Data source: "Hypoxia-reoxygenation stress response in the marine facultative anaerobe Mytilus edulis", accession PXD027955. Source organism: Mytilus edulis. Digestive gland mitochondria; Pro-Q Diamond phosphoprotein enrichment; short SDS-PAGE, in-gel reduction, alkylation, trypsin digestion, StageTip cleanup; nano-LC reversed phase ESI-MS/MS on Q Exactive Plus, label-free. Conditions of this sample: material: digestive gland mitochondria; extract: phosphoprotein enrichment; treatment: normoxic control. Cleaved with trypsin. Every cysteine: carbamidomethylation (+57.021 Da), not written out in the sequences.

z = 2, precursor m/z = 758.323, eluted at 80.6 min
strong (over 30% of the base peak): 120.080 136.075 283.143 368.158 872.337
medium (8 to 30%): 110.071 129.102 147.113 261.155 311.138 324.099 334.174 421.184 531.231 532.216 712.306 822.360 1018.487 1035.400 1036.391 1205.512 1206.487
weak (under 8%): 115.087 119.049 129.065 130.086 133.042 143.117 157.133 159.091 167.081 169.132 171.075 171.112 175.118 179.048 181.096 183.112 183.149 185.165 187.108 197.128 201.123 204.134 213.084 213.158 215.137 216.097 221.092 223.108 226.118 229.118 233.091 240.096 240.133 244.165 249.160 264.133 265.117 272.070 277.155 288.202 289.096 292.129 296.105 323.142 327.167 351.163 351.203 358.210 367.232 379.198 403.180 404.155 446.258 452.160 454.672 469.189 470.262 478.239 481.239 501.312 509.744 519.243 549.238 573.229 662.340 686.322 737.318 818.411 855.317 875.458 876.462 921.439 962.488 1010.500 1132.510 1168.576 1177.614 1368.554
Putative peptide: FYGLYCYQCGGK 99%
Mods: only the fixed ones
Molecular formula: C69H94N16O19S2
What each peak is:
Imm-Y: 136.075
Imm-F: 120.080
a2: 283.143
b3: 368.158
y7: 872.337
y8: 1035.400
y4: 421.184
y1-H2O: 129.102
y10: 1205.512
y6: 712.306
b2: 311.138
y1: 147.113
internal YC: 324.099
y5-NH3: 532.216
y3: 261.155
internal YGL: 334.174
internal GL-CO: 143.117
internal CYQ: 452.160
y5: 549.238
internal GL: 171.112
internal YG: 221.092
internal LY-CO: 249.160
y1-NH3: 130.086
y2: 204.134
internal YQ: 292.129
internal YC-CO: 296.105
y11: 1368.554
y7-NH3: 855.317
internal YQ-CO: 264.133
internal QC: 289.096
b4: 481.239
Imm-C(cam): 133.042
internal LY: 277.155
y4-NH3: 404.155
y2-NH3: 187.108